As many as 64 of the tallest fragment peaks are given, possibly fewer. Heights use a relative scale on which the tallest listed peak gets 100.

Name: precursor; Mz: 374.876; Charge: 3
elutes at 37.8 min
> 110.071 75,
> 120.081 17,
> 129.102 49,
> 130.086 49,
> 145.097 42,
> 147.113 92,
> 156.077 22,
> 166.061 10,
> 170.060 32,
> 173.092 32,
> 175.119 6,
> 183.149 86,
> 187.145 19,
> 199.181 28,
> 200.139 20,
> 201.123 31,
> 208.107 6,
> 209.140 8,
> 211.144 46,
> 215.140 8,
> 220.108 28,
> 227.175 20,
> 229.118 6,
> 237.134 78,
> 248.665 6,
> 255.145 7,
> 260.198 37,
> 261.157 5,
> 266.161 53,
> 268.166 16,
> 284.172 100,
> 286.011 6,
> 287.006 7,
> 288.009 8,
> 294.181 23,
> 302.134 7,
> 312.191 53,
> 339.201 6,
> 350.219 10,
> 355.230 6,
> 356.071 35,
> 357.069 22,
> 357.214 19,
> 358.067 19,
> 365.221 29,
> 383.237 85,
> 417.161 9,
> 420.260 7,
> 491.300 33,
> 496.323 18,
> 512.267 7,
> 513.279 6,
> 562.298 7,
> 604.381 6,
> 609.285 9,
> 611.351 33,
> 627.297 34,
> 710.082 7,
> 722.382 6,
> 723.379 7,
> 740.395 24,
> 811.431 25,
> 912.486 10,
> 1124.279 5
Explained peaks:
- 110.07: H immonium
- 129.10: y_1-H2O
- 130.09: y_1-NH3
- 145.10: int(TA-CO)
- 147.11: y_1
- 173.09: int(TA)
- 183.15: a_2
- 187.15: int(LT-CO)
- 201.12: int(DI-CO)
- 209.14: int(VH-CO)
- 211.14: b_2
- 215.14: int(LT)
- 229.12: int(DI)
- 237.13: int(VH)
- 248.67: y_4++
- 266.16: y_2-H2O
- 284.17: y_2
- 294.18: b_3-H2O
- 302.13: int(TAE)
- 312.19: b_3
- 350.22: int(IVH)
- 365.22: b_4-H2O
- 383.24: y_3
- 417.16: int(TAED)
- 496.32: y_4
- 512.27: b_5
- 609.29: b_6-H2O
- 611.35: y_5
- 627.30: b_6
- 811.43: y_7
- 912.49: y_8
Interpretation: PLTAEDIVHK
Posterior probability: 99%
Lower-ranked matches: -
Modifications: none
Elemental formula: C50H83N13O16
Cleavages seen: 7 of 9
Protein: Secretogranin-3 (SCG3, Q8WXD2)
Protein's organism: Homo sapiens
Order not shown by the fragments: P1-L2, A4-E5

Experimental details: The analysed material came from Homo sapiens. Ion dissociation was performed by HCD.